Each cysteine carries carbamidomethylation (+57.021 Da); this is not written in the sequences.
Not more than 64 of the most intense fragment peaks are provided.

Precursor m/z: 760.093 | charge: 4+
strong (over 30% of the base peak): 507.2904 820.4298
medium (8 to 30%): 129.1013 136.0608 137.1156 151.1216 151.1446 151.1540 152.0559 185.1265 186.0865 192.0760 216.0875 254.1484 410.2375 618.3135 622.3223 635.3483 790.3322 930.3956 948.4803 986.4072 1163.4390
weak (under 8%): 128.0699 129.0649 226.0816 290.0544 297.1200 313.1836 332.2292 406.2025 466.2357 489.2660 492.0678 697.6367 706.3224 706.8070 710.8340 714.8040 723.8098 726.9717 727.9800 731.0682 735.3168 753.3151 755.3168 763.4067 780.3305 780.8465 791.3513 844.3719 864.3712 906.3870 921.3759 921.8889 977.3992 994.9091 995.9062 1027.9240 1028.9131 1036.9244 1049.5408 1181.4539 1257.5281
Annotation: no assignments
Possible sequences: unidentified
Neutral mass: 3036.343 Da

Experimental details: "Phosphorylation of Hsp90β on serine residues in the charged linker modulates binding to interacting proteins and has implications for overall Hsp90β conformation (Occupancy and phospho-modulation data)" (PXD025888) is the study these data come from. Taxon: Homo sapiens. The peptides were measured on Orbitrap Fusion.